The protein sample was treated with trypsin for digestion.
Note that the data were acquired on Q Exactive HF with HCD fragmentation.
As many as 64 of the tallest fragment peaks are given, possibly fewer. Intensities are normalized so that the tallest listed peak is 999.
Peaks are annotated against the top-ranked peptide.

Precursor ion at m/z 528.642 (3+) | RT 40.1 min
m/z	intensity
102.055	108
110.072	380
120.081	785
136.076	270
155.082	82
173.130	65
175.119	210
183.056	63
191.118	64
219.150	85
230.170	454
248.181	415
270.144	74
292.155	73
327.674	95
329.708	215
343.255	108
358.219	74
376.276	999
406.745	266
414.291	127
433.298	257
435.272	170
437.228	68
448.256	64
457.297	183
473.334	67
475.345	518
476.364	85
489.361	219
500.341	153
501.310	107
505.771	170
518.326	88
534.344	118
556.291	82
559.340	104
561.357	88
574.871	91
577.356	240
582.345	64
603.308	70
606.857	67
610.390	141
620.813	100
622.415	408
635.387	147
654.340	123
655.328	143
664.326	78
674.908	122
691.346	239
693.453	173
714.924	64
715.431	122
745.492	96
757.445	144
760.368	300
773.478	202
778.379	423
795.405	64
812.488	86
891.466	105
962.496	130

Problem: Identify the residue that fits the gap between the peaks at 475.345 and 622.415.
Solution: The residue mass of phenylalanine (F) is 147.068, which matches the gap of 147.070.

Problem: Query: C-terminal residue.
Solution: It is lysine (K).

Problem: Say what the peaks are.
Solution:
376.276  y1
120.081  imm. F
475.345  y2
230.170  intact tag
778.379  b6
622.415  y3
760.368  b6-18
691.346  b5
693.453  y4
962.496  b8
891.466  b7

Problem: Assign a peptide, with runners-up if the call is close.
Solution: (+229.16)-SASTDSLAFVK(+229.16) [99%]

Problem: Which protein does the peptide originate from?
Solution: Carnitine O-acetyltransferase (Crat, Q704S8), residues 470 to 480.

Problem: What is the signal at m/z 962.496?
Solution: The peak at m/z 962.496 is assigned to b8, which represents the first 8 residues (SASTDSLA), charge 1+.

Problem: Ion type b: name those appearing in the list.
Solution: b5, b6, b7 and b8.

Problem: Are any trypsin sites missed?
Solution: Missed sites: 0.